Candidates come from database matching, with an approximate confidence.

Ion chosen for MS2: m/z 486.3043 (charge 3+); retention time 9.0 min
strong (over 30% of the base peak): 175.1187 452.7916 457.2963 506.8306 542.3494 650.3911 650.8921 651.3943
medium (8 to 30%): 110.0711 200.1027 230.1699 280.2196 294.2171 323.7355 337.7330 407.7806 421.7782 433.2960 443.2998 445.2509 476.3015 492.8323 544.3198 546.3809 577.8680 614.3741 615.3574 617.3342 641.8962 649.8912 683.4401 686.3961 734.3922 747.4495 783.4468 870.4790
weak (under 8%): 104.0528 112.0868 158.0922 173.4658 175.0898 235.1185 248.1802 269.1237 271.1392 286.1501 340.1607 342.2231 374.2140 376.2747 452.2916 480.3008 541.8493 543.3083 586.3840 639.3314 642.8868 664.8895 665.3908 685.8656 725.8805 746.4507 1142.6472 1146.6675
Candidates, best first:
1. [+229.1629]-K[+229.1629]SPAAVAAQR - 99%
Share of listed intensity explained: 37% | Bond coverage: 9 of 9 | Source protein: Putative oxysterol-binding protein (CTHT_0014900, G0S1U9) | Residues: 348-357 | Species: Chaetomium thermophilum | Order not shown by the fragments: none
Fragment ions: imm(R-NH3) (112.0868), y1-NH3 (158.0922), y1 (175.1187), cleaved tag (230.1699), int AAQ (271.1392), y2-NH3 (286.1501), b1 2+ (294.2171), b2 2+ (337.7330), y3 (374.2140), b4 2+ (421.7782), y4 (445.2509), b5 2+ (457.2963), prec-H2O 3+ (480.3008), b6 2+ (506.8306), b7 2+ (542.3494), y5 (544.3198), b8 2+ (577.8680), y6 (615.3574), b9 2+ (641.8962), y7 (686.3961), y8 (783.4468), y9 (870.4790)

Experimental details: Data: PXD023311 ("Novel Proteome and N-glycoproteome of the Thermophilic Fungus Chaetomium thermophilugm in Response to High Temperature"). Sample organism: Thermochaetoides thermophila. The enzyme used for digestion was trypsin. Note that the data were acquired on Q Exactive Plus with HCD fragmentation.